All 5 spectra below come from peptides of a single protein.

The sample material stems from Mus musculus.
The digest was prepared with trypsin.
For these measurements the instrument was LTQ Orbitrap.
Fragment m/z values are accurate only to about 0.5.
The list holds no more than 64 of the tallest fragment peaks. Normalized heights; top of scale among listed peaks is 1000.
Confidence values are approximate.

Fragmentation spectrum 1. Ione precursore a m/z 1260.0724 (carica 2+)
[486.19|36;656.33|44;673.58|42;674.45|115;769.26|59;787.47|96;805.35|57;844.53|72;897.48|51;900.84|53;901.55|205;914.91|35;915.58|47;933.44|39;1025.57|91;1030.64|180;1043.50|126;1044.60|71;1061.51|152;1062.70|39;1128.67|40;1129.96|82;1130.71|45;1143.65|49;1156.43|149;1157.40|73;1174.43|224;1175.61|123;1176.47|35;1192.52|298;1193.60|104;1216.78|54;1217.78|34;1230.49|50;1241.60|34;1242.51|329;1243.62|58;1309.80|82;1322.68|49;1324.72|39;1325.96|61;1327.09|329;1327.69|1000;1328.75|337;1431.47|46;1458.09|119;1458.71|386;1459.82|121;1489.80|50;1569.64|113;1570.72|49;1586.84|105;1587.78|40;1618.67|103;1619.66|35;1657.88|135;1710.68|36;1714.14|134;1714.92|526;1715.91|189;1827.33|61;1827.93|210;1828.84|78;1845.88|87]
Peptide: MEGGSTEIGAQMPSLEGGLSTSDMK[+6.0201]
Certainty: secure, 99%
Ions assigned:
| m/z | ion |
|---|---|
| 486.19 | y4 |
| 656.33 | y6-18 |
| 674.45 | y6 |
| 787.47 | y7 |
| 805.35 | b8 |
| 901.55 | y9 |
| 915.58 | b10-18 |
| 933.44 | b10 |
| 1030.64 | y10 |
| 1043.50 | b11-18 |
| 1061.51 | b11 |
| 1062.70 | b11 M+1 |
| 1129.96 | y23^2 |
| 1143.65 | y11 |
| 1174.43 | b12-18 |
| 1175.61 | b12-18 M+1 |
| 1192.52 | b12 |
| 1193.60 | b12 M+1 |
| 1309.80 | y13-18 |
| 1327.69 | y13 |
| 1328.75 | y13 M+1 |
| 1458.71 | y14 |
| 1459.82 | y14 M+1 |
| 1489.80 | b15 |
| 1586.84 | y15 |
| 1587.78 | y15 M+1 |
| 1618.67 | b16 |
| 1619.66 | b16 M+1 |
| 1657.88 | y16 |
| 1714.92 | y17 |
| 1715.91 | y17 M+1 |
| 1827.93 | y18 |
| 1845.88 | b19 |

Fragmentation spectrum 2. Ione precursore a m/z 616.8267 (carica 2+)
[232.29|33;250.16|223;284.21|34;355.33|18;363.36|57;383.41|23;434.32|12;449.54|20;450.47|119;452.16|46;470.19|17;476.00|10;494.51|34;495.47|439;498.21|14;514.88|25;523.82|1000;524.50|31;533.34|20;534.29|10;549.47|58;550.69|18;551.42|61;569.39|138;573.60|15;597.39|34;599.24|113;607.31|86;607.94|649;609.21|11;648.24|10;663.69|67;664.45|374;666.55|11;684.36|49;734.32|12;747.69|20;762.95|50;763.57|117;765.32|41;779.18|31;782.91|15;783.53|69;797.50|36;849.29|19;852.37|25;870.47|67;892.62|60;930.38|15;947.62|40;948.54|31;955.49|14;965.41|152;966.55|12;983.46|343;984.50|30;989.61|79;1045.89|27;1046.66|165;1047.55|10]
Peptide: GEGPEVDVSLPK[+6.0201]
Certainty: secure, 99%
Ions assigned:
| m/z | ion |
|---|---|
| 232.29 | y2-18 |
| 250.16 | y2 |
| 363.36 | y3 |
| 450.47 | y4 |
| 452.16 | b5-18 |
| 495.47 | y9^2 |
| 514.88 | y10-18^2 |
| 523.82 | y10^2 |
| 549.47 | y5 |
| 551.42 | b6-18 |
| 569.39 | b6 |
| 607.94 | p-18^2 |
| 664.45 | y6 |
| 684.36 | b7 |
| 763.57 | y7 |
| 783.53 | b8 |
| 852.37 | b9-18 |
| 870.47 | b9 |
| 892.62 | y8 |
| 965.41 | b10-18 |
| 966.55 | b10-18 M+1 |
| 983.46 | b10 |
| 984.50 | b10 M+1 |
| 989.61 | y9 |
| 1046.66 | y10 |
| 1047.55 | y10 M+1 |

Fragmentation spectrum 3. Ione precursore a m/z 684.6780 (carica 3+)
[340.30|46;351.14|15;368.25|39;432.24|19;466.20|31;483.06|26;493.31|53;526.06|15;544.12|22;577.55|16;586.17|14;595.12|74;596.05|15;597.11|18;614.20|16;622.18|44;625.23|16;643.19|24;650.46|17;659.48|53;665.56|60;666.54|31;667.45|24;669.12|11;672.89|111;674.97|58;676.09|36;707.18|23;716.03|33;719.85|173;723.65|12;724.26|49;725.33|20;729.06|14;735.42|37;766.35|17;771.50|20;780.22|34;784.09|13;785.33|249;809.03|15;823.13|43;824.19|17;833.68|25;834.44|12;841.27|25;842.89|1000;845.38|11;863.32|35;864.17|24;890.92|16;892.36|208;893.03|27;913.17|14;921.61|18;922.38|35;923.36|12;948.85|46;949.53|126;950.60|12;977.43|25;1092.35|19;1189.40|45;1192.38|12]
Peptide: GPNVDMSR[+6.0201]PDIEIEGPEGK[+6.0201]
Certainty: secure, 99%
Ions assigned:
| m/z | ion |
|---|---|
| 466.20 | b5-17 |
| 483.06 | b5 |
| 493.31 | y5 |
| 622.18 | y6 |
| 659.48 | b12^2 |
| 716.03 | b13^2 |
| 719.85 | y13^2 |
| 735.42 | y7 |
| 785.33 | y14^2 |
| 842.89 | y15^2 |
| 863.32 | b8 |
| 864.17 | b8 M+1 |
| 892.36 | y16^2 |
| 949.53 | y17^2 |
| 977.43 | y9 |
| 1189.40 | y11 |

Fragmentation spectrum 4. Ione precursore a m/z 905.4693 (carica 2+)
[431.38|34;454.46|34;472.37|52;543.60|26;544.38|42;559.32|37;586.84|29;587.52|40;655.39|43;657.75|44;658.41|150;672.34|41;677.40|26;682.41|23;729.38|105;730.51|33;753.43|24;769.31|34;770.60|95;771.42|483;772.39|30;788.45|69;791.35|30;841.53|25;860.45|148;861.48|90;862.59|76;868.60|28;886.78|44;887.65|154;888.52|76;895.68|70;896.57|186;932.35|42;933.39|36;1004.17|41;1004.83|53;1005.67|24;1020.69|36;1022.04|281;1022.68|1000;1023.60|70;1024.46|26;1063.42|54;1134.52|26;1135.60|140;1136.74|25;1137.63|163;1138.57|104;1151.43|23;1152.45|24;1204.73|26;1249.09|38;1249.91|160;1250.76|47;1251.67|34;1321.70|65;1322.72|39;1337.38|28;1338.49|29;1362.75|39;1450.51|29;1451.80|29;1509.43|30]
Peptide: QGFDLNIPGGEIDTSLK[+6.0201]
Certainty: secure, 99%
Ions assigned:
| m/z | ion |
|---|---|
| 431.38 | b4-17 |
| 454.46 | y4 |
| 544.38 | b5-17 |
| 658.41 | b6-17 |
| 682.41 | y6 |
| 770.60 | b7-18 |
| 771.42 | b7-17 |
| 772.39 | b7-17 M+1 |
| 788.45 | b7 |
| 841.53 | y16^2 |
| 896.57 | p-18^2 |
| 1022.68 | y10 |
| 1023.60 | y10 M+1 |
| 1135.60 | y11 |
| 1136.74 | y11 M+1 |
| 1249.91 | y12 |
| 1250.76 | y12 M+1 |
| 1362.75 | y13 |

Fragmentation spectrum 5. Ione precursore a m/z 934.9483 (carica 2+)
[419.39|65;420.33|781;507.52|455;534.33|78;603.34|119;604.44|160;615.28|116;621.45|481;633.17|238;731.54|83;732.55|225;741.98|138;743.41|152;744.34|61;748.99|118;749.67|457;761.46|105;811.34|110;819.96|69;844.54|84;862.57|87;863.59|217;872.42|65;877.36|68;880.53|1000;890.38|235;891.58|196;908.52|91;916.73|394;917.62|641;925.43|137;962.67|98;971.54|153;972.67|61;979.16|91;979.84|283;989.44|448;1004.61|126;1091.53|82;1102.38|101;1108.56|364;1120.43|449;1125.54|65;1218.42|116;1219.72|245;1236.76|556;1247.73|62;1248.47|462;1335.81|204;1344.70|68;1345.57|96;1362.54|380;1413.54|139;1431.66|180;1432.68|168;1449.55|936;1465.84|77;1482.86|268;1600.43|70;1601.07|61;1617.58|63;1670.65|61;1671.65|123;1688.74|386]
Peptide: DDGVFVQEVMQNSPAAR[+6.0201]
Certainty: secure, 99%
Ions assigned:
| m/z | ion |
|---|---|
| 420.33 | y4 |
| 507.52 | y5 |
| 534.33 | b5 |
| 603.34 | y6-18 |
| 604.44 | y6-17 |
| 615.28 | b6-18 |
| 621.45 | y6 |
| 633.17 | b6 |
| 731.54 | y7-18 |
| 741.98 | y13^2 |
| 743.41 | b7-18 |
| 749.67 | y7 |
| 761.46 | b7 |
| 819.96 | y15^2 |
| 862.57 | y8-18 or a8 |
| 872.42 | b8-18 |
| 877.36 | y16^2 |
| 880.53 | y8 |
| 890.38 | b8 |
| 971.54 | b9-18 |
| 972.67 | b9-18 M+1 |
| 989.44 | b9 |
| 1091.53 | y10-17 |
| 1102.38 | b10-18 |
| 1108.56 | y10 |
| 1120.43 | b10 |
| 1219.72 | y11-17 |
| 1236.76 | y11 |
| 1248.47 | b11 |
| 1335.81 | y12 |
| 1344.70 | b12-18 |
| 1345.57 | b12-17 |
| 1362.54 | b12 |
| 1431.66 | b13-18 |
| 1449.55 | b13 |
| 1465.84 | y13-17 |
| 1482.86 | y13 |
| 1617.58 | b15 |
| 1670.65 | b16-18 |
| 1671.65 | b16-17 |
| 1688.74 | b16 |

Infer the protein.
AHNAK nucleoprotein (Ahnak, E9Q616).